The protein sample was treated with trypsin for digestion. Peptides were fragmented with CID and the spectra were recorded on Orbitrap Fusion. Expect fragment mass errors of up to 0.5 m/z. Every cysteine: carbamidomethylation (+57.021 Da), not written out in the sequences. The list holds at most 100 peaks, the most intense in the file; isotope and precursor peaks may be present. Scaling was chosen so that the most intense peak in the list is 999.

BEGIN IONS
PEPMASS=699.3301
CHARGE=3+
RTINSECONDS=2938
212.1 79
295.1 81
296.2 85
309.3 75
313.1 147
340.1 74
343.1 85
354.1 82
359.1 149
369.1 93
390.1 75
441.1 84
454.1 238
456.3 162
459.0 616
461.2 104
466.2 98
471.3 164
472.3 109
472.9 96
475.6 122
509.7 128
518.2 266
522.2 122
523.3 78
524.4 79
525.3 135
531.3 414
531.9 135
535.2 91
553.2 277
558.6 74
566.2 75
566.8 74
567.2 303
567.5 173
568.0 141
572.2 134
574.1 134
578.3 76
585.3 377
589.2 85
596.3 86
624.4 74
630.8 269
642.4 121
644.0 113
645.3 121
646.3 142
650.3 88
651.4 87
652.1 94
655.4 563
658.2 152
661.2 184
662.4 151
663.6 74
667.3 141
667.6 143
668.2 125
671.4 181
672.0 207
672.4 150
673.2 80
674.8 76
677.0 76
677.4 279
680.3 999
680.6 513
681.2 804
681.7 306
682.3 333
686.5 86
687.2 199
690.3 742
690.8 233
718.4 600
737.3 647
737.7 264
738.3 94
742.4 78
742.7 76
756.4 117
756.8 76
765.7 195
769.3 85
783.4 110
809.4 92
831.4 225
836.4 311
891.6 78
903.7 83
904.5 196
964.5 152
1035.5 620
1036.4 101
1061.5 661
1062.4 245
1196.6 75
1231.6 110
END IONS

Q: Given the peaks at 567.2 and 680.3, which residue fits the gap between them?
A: The gap amounts to 113.1; the matching residue is leucine or isoleucine (L/I) at residue mass 113.1.

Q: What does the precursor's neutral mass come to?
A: Taking the proton mass 1.00728 off the m/z and then multiplying by 3 gives 2094.968 Da.

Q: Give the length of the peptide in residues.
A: A total of 19 residues.

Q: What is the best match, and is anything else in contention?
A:
#1 KFNQASQCAPQVGLSDM[Oxidation]AK 99%

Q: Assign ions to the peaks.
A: 295.1 = b5 2+, 390.1 = b3, 518.2 = b4 or b9 2+, 531.3 = y10 2+, 567.2 = y5, 572.2 = b5-NH3, 589.2 = b5, 630.8 = b11 2+, 680.3 = y6, 680.6 = b12 2+, 737.3 = y7, 756.4 = b14-H2O 2+, 809.4 = b15 2+, 836.4 = y8, 964.5 = y9 or b8, 1035.5 = b9, 1036.4 = b9 isotope, 1061.5 = y10, 1062.4 = y10 isotope